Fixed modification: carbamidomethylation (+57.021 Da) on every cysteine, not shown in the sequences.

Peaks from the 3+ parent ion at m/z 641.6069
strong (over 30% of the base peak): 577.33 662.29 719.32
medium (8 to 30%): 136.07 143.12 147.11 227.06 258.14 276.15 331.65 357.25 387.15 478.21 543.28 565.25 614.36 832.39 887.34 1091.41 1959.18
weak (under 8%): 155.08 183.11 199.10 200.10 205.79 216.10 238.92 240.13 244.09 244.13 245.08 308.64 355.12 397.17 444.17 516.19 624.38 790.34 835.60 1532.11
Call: EDQDKSSDEGLGPSSDEK 0.99
Chemical formula: C75H119N21O38; Theoretical neutral mass: 1921.8025 Da; Error: -1.9 ppm; Explained intensity: 67%; Bond coverage: 9 of 17; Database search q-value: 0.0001; From protein: SLK (MEDL_49682, A0A8S3U181); Residues whose order the peaks leave open: E1-D2, Q3-S7, D8-G10, S15-D16
Matched peaks:
ion	m/z
y1	147.11
internal GP	155.08
internal DQ-28	216.10
b2-18	227.06
internal DQ	244.09
internal DK	244.13
b2	245.08
y2-18	258.14
y2	276.15
y6^2	331.65
b3-18	355.12
b7-17^2	387.15
b8-18^2	444.17
y4	478.21
internal PSSDE	516.19
y5	565.25
y6	662.29
y7	719.32
b7	790.34
y8	832.39
b8-18	887.34
b10	1091.41

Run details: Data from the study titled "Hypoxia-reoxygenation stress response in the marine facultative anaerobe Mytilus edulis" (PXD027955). The sample was taken from Mytilus edulis. Protease for the digest: trypsin. Spectra were acquired on Q Exactive.